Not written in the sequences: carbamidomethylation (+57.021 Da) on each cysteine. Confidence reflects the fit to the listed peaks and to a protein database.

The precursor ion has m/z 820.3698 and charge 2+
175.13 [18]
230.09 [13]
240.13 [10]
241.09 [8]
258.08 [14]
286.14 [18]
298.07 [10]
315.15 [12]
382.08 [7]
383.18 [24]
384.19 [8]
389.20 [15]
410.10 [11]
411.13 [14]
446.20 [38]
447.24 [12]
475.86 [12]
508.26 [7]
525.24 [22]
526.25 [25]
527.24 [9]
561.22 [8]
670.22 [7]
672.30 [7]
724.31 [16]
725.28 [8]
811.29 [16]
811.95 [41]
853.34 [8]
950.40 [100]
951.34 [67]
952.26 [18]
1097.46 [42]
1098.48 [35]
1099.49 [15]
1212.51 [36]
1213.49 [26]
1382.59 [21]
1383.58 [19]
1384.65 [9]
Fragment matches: 175.13 = y1; 230.09 = a2; 240.13 = b2-18; 258.08 = b2; 298.07 = b3-17; 315.15 = b3; 389.20 = y3; 410.10 = b4-18; 411.13 = b4-17; 446.20 = y4; 447.24 = y4 iso1; 475.86 = y8^2+; 525.24 = b5-18; 526.25 = b5-17; 527.24 = b5-17 iso1; 561.22 = y5; 672.30 = b6-18; 724.31 = y6; 725.28 = y6 iso1; 811.29 = prec-18^2+; 853.34 = y7; 950.40 = y8; 951.34 = y8 iso1; 1097.46 = y9; 1098.48 = y9 iso1; 1212.51 = y10; 1213.49 = y10 iso1; 1382.59 = y12; 1383.58 = y12 iso1
Proposed peptide: QEGLDFPEYDGVDR
Confidence: almost certain
Calculated monoisotopic mass: 1638.7162 Da; Explained intensity: 80%; Cleavages seen: 11 of 13; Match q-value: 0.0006; Protein match: Calsequestrin-1 (CASQ1, P31415); Organism: Homo sapiens; Cleavage: one end was not made by the enzyme; Residues the ladder does not order: Q1-E2, V12-D13

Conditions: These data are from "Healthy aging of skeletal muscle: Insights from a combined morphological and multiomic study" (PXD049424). Derived from Homo sapiens. Sample conditions: material: skeletal muscle biopsy; clinical group: healthy (no neuromuscular disorder); extract: whole tissue protein lysate, tryptic digest. For digestion, trypsin was used. Instrument: Orbitrap Fusion Lumos; fragmentation: HCD. Fragment m/z values are accurate only to about 0.5.